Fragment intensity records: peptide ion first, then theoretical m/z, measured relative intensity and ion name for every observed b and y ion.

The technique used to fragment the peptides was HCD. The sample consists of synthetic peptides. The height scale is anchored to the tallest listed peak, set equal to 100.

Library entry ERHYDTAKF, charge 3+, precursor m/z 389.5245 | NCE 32
Peak: 166.086, Intensity: 100 [y1]
Peak: 212.109, Intensity: 18 [b3 2+]
Peak: 286.151, Intensity: 56 [b2]
Peak: 293.640, Intensity: 6 [b4 2+]
Peak: 294.181, Intensity: 28 [y2]
Peak: 351.154, Intensity: 86 [b5 2+]
Peak: 365.218, Intensity: 10 [y3]
Peak: 372.682, Intensity: 3 [y6 2+]
Peak: 401.678, Intensity: 31 [b6 2+]
Peak: 423.210, Intensity: 88 [b3]
Peak: 437.196, Intensity: 10 [b7 2+]
Peak: 466.266, Intensity: 11 [y4]
Peak: 501.244, Intensity: 10 [b8 2+]
Peak: 581.293, Intensity: 15 [y5]
Peak: 586.273, Intensity: 12 [b4]
Peak: 701.300, Intensity: 71 [b5]
Peak: 744.356, Intensity: 5 [y6]
Peak: 802.348, Intensity: 30 [b6]
Peak: 873.385, Intensity: 28 [b7]

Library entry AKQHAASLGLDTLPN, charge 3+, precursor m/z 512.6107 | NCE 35
Peak: 110.071, Intensity: 5 [imm(H)]
Peak: 133.061, Intensity: 9 [y1]
Peak: 200.139, Intensity: 2 [b2]
Peak: 230.114, Intensity: 100 [y2]
Peak: 304.169, Intensity: 1 [b6 2+]
Peak: 328.198, Intensity: 1 [b3]
Peak: 343.198, Intensity: 1 [y3]
Peak: 347.685, Intensity: 1 [b7 2+]
Peak: 404.227, Intensity: 2 [b8 2+]
Peak: 432.738, Intensity: 6 [b9 2+]
Peak: 465.257, Intensity: 4 [b4]
Peak: 489.280, Intensity: 6 [b10 2+]
Peak: 536.294, Intensity: 4 [b5]
Peak: 546.793, Intensity: 8 [b11 2+]
Peak: 597.317, Intensity: 2 [b12 2+]
Peak: 607.331, Intensity: 5 [b6]
Peak: 694.363, Intensity: 3 [b7]
Peak: 729.378, Intensity: 1 [y7]
Peak: 807.447, Intensity: 5 [b8]
Peak: 864.469, Intensity: 9 [b9]
Peak: 977.553, Intensity: 5 [b10]
Peak: 1092.580, Intensity: 3 [b11]
Peak: 1193.627, Intensity: 2 [b12]

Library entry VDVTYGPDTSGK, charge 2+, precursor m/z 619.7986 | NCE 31
Peak: 147.113, Intensity: 13 [y1]
Peak: 204.134, Intensity: 5 [y2]
Peak: 215.103, Intensity: 45 [b2]
Peak: 291.166, Intensity: 6 [y3]
Peak: 302.650, Intensity: 3 [y6 2+]
Peak: 314.171, Intensity: 13 [b3]
Peak: 392.214, Intensity: 15 [y4]
Peak: 412.693, Intensity: 5 [y8 2+]
Peak: 415.219, Intensity: 13 [b4]
Peak: 578.282, Intensity: 4 [b5]
Peak: 604.294, Intensity: 30 [y6]
Peak: 661.315, Intensity: 100 [y7]
Peak: 824.378, Intensity: 71 [y8]
Peak: 925.426, Intensity: 71 [y9]
Peak: 1024.495, Intensity: 21 [y10]
Peak: 1139.521, Intensity: 15 [y11]

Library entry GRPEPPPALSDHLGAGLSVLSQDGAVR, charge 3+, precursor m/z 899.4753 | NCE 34
Peak: 175.119, Intensity: 39 [y1]
Peak: 311.183, Intensity: 20 [b3]
Peak: 401.714, Intensity: 12 [b8 2+]
Peak: 402.246, Intensity: 79 [y4]
Peak: 537.278, Intensity: 34 [b5]
Peak: 559.285, Intensity: 20 [b11 2+]
Peak: 627.815, Intensity: 93 [b12 2+]
Peak: 634.331, Intensity: 7 [b6]
Peak: 684.357, Intensity: 30 [b13 2+]
Peak: 712.868, Intensity: 58 [b14 2+]
Peak: 731.383, Intensity: 7 [b7]
Peak: 732.363, Intensity: 27 [y7]
Peak: 748.386, Intensity: 22 [b15 2+]
Peak: 776.897, Intensity: 29 [b16 2+]
Peak: 790.431, Intensity: 10 [y16 2+]
Peak: 802.421, Intensity: 23 [b8]
Peak: 833.439, Intensity: 15 [b17 2+]
Peak: 845.448, Intensity: 30 [y8]
Peak: 876.955, Intensity: 10 [b18 2+]
Peak: 915.505, Intensity: 14 [b9]
Peak: 944.516, Intensity: 19 [y9]
Peak: 1002.537, Intensity: 15 [b10]
Peak: 1031.548, Intensity: 48 [y10]
Peak: 1080.574, Intensity: 10 [y22 2+]
Peak: 1117.564, Intensity: 100 [b11]
Peak: 1144.632, Intensity: 19 [y11]
Peak: 1201.654, Intensity: 43 [y12]
Peak: 1254.623, Intensity: 15 [b12]
Peak: 1272.691, Intensity: 17 [y13]
Peak: 1329.712, Intensity: 100 [y14]
Peak: 1442.796, Intensity: 21 [y15]

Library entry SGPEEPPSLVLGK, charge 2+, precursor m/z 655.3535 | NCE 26
Peak: 145.061, Intensity: 1 [b2]
Peak: 147.113, Intensity: 1 [y1]
Peak: 204.134, Intensity: 5 [y2]
Peak: 242.114, Intensity: 3 [b3]
Peak: 317.218, Intensity: 6 [y3]
Peak: 357.231, Intensity: 1 [y7 2+]
Peak: 371.156, Intensity: 8 [b4]
Peak: 405.758, Intensity: 2 [y8 2+]
Peak: 416.287, Intensity: 2 [y4]
Peak: 470.279, Intensity: 1 [y9 2+]
Peak: 500.199, Intensity: 22 [b5]
Peak: 529.371, Intensity: 1 [y5]
Peak: 534.800, Intensity: 1 [y10 2+]
Peak: 583.327, Intensity: 55 [y11 2+]
Peak: 597.251, Intensity: 1 [b6]
Peak: 611.838, Intensity: 3 [y12 2+]
Peak: 616.403, Intensity: 1 [y6]
Peak: 694.304, Intensity: 1 [b7]
Peak: 713.456, Intensity: 5 [y7]
Peak: 781.336, Intensity: 1 [b8]
Peak: 810.508, Intensity: 100 [y8]
Peak: 894.420, Intensity: 1 [b9]
Peak: 939.551, Intensity: 13 [y9]
Peak: 993.489, Intensity: 2 [b10]
Peak: 1068.594, Intensity: 4 [y10]
Peak: 1106.573, Intensity: 2 [b11]
Peak: 1163.594, Intensity: 1 [b12]
Peak: 1165.646, Intensity: 1 [y11]

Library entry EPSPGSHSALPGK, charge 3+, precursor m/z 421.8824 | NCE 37
Peak: 147.113, Intensity: 37 [y1]
Peak: 204.134, Intensity: 40 [y2]
Peak: 301.187, Intensity: 100 [y3]
Peak: 355.203, Intensity: 7 [y7 2+]
Peak: 398.719, Intensity: 3 [y8 2+]
Peak: 414.271, Intensity: 8 [y4]
Peak: 427.230, Intensity: 12 [y9 2+]
Peak: 475.756, Intensity: 17 [y10 2+]
Peak: 485.308, Intensity: 2 [y5]
Peak: 572.340, Intensity: 11 [y6]
Peak: 709.399, Intensity: 6 [y7]
Peak: 796.431, Intensity: 6 [y8]
Peak: 853.453, Intensity: 13 [y9]

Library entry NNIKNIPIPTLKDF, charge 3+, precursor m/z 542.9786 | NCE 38
Peak: 166.086, Intensity: 41 [y1]
Peak: 229.093, Intensity: 52 [b2]
Peak: 281.113, Intensity: 6 [y2]
Peak: 342.177, Intensity: 35 [b3]
Peak: 360.700, Intensity: 50 [y6 2+]
Peak: 397.730, Intensity: 6 [b7 2+]
Peak: 409.208, Intensity: 57 [y3]
Peak: 470.272, Intensity: 9 [b4]
Peak: 522.292, Intensity: 21 [y4]
Peak: 584.315, Intensity: 56 [b5]
Peak: 623.340, Intensity: 25 [y5]
Peak: 697.399, Intensity: 100 [b6]
Peak: 720.393, Intensity: 86 [y6]
Peak: 794.452, Intensity: 5 [b7]
Peak: 907.536, Intensity: 4 [b8]

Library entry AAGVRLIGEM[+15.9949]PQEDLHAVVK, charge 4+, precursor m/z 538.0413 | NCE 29
Peak: 143.081, Intensity: 25 [b2]
Peak: 147.113, Intensity: 14 [y1]
Peak: 200.103, Intensity: 3 [b3]
Peak: 246.181, Intensity: 12 [y2]
Peak: 261.157, Intensity: 5 [y7 3+]
Peak: 277.176, Intensity: 3 [y5 2+]
Peak: 284.682, Intensity: 2 [b6 2+]
Peak: 333.719, Intensity: 16 [y6 2+]
Peak: 345.250, Intensity: 5 [y3]
Peak: 379.208, Intensity: 9 [y10 3+]
Peak: 391.232, Intensity: 2 [y7 2+]
Peak: 416.287, Intensity: 10 [y4]
Peak: 428.220, Intensity: 7 [y11 3+]
Peak: 434.256, Intensity: 6 [b9 2+]
Peak: 455.272, Intensity: 3 [b5]
Peak: 507.774, Intensity: 3 [b10 2+]
Peak: 519.783, Intensity: 4 [y9 2+]
Peak: 527.936, Intensity: 2 [y14 3+]
Peak: 553.346, Intensity: 10 [y5]
Peak: 568.309, Intensity: 100 [y10 2+]
Peak: 617.665, Intensity: 4 [y16 3+]
Peak: 635.328, Intensity: 2 [b18 3+]
Peak: 641.827, Intensity: 10 [y11 2+]
Peak: 666.430, Intensity: 4 [y6]
Peak: 669.695, Intensity: 39 [y18 3+]
Peak: 681.441, Intensity: 17 [b7]
Peak: 693.374, Intensity: 15 [y19 3+]
Peak: 734.859, Intensity: 6 [y13 2+]
Peak: 738.462, Intensity: 8 [b8]
Peak: 781.457, Intensity: 15 [y7]
Peak: 867.505, Intensity: 25 [b9]
Peak: 910.499, Intensity: 26 [y8]
Peak: 1014.540, Intensity: 6 [b10]
Peak: 1038.558, Intensity: 7 [y9]
Peak: 1039.557, Intensity: 3 [y19 2+]
Peak: 1135.611, Intensity: 23 [y10]

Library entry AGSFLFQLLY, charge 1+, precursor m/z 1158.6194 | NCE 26
Peak: 363.166, Intensity: 7 [b4]
Peak: 476.250, Intensity: 19 [b5]
Peak: 536.308, Intensity: 16 [y4]
Peak: 623.319, Intensity: 27 [b6]
Peak: 751.377, Intensity: 43 [b7]
Peak: 864.461, Intensity: 100 [b8]
Peak: 977.545, Intensity: 69 [b9]

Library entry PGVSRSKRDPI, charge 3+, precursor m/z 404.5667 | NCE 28
Peak: 155.081, Intensity: 3 [b2]
Peak: 229.155, Intensity: 7 [y2]
Peak: 249.145, Intensity: 1 [b5 2+]
Peak: 254.150, Intensity: 1 [b3]
Peak: 344.182, Intensity: 1 [y3]
Peak: 434.759, Intensity: 1 [b8 2+]
Peak: 436.259, Intensity: 1 [y7 2+]
Peak: 479.775, Intensity: 5 [y8 2+]
Peak: 492.273, Intensity: 14 [b9 2+]
Peak: 500.283, Intensity: 1 [y4]
Peak: 529.309, Intensity: 12 [y9 2+]
Peak: 540.799, Intensity: 1 [b10 2+]
Peak: 557.820, Intensity: 100 [y10 2+]
Peak: 628.378, Intensity: 1 [y5]
Peak: 715.410, Intensity: 1 [y6]

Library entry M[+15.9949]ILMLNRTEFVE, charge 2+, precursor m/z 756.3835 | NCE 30
Peak: 148.060, Intensity: 28 [y1]
Peak: 247.129, Intensity: 32 [y2]
Peak: 261.127, Intensity: 82 [b2]
Peak: 374.211, Intensity: 100 [b3]
Peak: 394.197, Intensity: 5 [y3]
Peak: 495.267, Intensity: 4 [b8 2+]
Peak: 505.251, Intensity: 15 [b4]
Peak: 559.788, Intensity: 32 [b9 2+]
Peak: 618.335, Intensity: 2 [b5]
Peak: 626.324, Intensity: 2 [y10 2+]
Peak: 633.323, Intensity: 13 [b10 2+]
Peak: 682.857, Intensity: 2 [b11 2+]
Peak: 682.866, Intensity: 2 [y11 2+]
Peak: 780.389, Intensity: 8 [y6]
Peak: 888.479, Intensity: 5 [b7]
Peak: 894.432, Intensity: 38 [y7]
Peak: 989.527, Intensity: 8 [b8]
Peak: 1007.516, Intensity: 51 [y8]
Peak: 1118.570, Intensity: 42 [b9]
Peak: 1138.556, Intensity: 78 [y9]
Peak: 1251.640, Intensity: 89 [y10]
Peak: 1265.638, Intensity: 37 [b10]
Peak: 1364.707, Intensity: 9 [b11]
Peak: 1364.724, Intensity: 9 [y11]

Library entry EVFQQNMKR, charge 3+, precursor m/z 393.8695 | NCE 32
Peak: 175.119, Intensity: 100 [y1]
Peak: 229.118, Intensity: 8 [b2]
Peak: 274.652, Intensity: 11 [y4 2+]
Peak: 303.214, Intensity: 36 [y2]
Peak: 338.682, Intensity: 11 [y5 2+]
Peak: 402.711, Intensity: 21 [y6 2+]
Peak: 434.254, Intensity: 30 [y3]
Peak: 476.245, Intensity: 33 [y7 2+]
Peak: 548.297, Intensity: 56 [y4]
Peak: 676.356, Intensity: 92 [y5]
Peak: 804.414, Intensity: 17 [y6]

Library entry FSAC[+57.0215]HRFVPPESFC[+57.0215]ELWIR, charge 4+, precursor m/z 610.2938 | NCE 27
Peak: 175.119, Intensity: 22 [y1]
Peak: 288.203, Intensity: 27 [y2]
Peak: 438.723, Intensity: 24 [y6 2+]
Peak: 474.282, Intensity: 100 [y3]
Peak: 503.240, Intensity: 19 [b8 2+]
Peak: 512.258, Intensity: 23 [y7 2+]
Peak: 551.766, Intensity: 25 [b9 2+]
Peak: 587.366, Intensity: 59 [y4]
Peak: 664.814, Intensity: 49 [b11 2+]
Peak: 708.330, Intensity: 90 [b12 2+]
Peak: 716.409, Intensity: 87 [y5]
Peak: 781.864, Intensity: 33 [b13 2+]
Peak: 876.440, Intensity: 66 [y6]
Peak: 926.401, Intensity: 53 [b15 2+]
Peak: 1005.472, Intensity: 67 [b8]

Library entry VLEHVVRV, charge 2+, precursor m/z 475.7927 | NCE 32
Peak: 213.160, Intensity: 33 [b2]
Peak: 274.187, Intensity: 14 [y2]
Peak: 305.195, Intensity: 77 [y5 2+]
Peak: 342.202, Intensity: 2 [b3]
Peak: 369.716, Intensity: 24 [y6 2+]
Peak: 373.256, Intensity: 32 [y3]
Peak: 417.253, Intensity: 8 [b7 2+]
Peak: 426.259, Intensity: 69 [y7 2+]
Peak: 472.324, Intensity: 51 [y4]
Peak: 479.261, Intensity: 10 [b4]
Peak: 578.330, Intensity: 6 [b5]
Peak: 609.383, Intensity: 70 [y5]
Peak: 677.398, Intensity: 2 [b6]
Peak: 738.426, Intensity: 100 [y6]
Peak: 851.510, Intensity: 20 [y7]